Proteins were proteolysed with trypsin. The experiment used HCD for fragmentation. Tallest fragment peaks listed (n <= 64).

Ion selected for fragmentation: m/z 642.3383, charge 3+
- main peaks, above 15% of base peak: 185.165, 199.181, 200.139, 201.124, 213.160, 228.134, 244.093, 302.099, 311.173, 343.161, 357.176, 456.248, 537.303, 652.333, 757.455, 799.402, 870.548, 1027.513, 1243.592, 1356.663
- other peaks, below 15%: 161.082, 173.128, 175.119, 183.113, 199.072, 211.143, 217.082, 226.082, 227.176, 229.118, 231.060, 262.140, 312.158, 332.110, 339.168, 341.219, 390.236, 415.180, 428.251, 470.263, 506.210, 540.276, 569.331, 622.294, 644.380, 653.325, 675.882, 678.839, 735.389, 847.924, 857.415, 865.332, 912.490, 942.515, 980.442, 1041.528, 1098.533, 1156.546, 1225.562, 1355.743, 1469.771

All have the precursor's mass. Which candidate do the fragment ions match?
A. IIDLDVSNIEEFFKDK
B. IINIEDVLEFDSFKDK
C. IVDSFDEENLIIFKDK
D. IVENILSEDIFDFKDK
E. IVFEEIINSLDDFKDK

The answer is D.

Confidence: confident, 99%
Marked peaks:
y2	262.140
y3	390.236
y4	537.303
y5	652.333
y6	799.402
y7	912.490
y8	1027.513
y9	1156.546
y10	1243.592
y10^2	622.294
y11	1356.663
y11^2	678.839
y12	1469.771
y12^2	735.389
b2	213.160
b4	456.248
b5	569.331
y10-H2O	1225.562
y14-H2O^2	847.924
a2	185.165
a4	428.251
internal LS-CO	173.128
internal LS-H2O	183.113
internal SE-H2O	199.072
internal IL-CO	199.181
internal NI-CO	200.139
internal LS	201.124
internal SE	217.082
internal EN-H2O	226.082
internal IL	227.176
internal NI	228.134
internal VE	229.118
internal EN	244.093
internal SED	332.110
internal ENI-H2O	339.168
internal NIL	341.219
internal VEN	343.161
internal ENI	357.176
internal ENIL	470.263